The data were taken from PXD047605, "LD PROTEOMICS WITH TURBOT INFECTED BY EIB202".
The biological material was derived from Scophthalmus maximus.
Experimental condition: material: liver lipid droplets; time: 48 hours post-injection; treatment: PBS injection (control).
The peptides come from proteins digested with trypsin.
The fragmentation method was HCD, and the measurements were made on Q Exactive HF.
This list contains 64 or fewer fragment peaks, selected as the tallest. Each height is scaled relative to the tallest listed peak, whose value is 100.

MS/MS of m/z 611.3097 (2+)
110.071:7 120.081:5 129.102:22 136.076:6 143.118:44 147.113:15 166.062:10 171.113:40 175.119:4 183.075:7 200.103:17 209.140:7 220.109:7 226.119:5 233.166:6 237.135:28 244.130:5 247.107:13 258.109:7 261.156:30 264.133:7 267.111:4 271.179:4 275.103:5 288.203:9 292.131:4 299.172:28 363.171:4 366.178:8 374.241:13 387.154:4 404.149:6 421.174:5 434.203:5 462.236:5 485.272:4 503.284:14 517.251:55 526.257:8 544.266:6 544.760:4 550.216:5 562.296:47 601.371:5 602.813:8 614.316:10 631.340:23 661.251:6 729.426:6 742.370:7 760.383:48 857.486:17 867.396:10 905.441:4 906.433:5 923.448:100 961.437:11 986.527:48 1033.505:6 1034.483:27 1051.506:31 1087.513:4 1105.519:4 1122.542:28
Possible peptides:
  VAQYEQELNK (0.99)
PTMs: none | Elemental formula: C53H84N14O19 | Calculated monoisotopic mass: 1220.6037 Da | Matched intensity: 67% | Precursor neutral mass: 1220.605 Da | Residues the ladder does not order: none
Peak assignments:
110.071 7 ?
120.081 5 ?
129.102 22 y1-H2O
136.076 6 immonium Y
143.118 44 a2
147.113 15 y1
166.062 10 ?
171.113 40 b2
175.119 4 ?
183.075 7 ?
200.103 17 internal AQ
209.140 7 ?
220.109 7 ?
226.119 5 ?
233.166 6 ?
237.135 28 ?
244.130 5 y2-NH3
247.107 13 ?
258.109 7 internal EQ
261.156 30 y2
264.133 7 internal QY-CO
267.111 4 ?
271.179 4 a3
275.103 5 ?
288.203 9 ?
292.131 4 internal QY
299.172 28 b3
363.171 4 ?
366.178 8 ?
374.241 13 y3
387.154 4 internal EQE
404.149 6 ?
421.174 5 internal QYE
434.203 5 ?
462.236 5 b4
485.272 4 y4-H2O
503.284 14 y4
517.251 55 y8-H2O^2
526.257 8 y8^2
544.266 6 ?
544.760 4 ?
550.216 5 internal YEQE
562.296 47 ?
601.371 5 ?
602.813 8 ?
614.316 10 y5-NH3
631.340 23 y5
661.251 6 ?
729.426 6 ?
742.370 7 y6-H2O
760.383 48 y6
857.486 17 ?
867.396 10 ?
905.441 4 y7-H2O
906.433 5 ?
923.448 100 y7
961.437 11 ?
986.527 48 ?
1033.505 6 y8-H2O
1034.483 27 y8-NH3
1051.506 31 y8
1087.513 4 ?
1105.519 4 y9-NH3
1122.542 28 y9
Apparently also in the isolation window: VHEQQLAEIR, 2+, precursor 611.83. Ions: y1 175.119, b2 237.135, y2 288.203, b3 366.178, y5 601.371, y6 729.426, y7 857.486, y8 986.527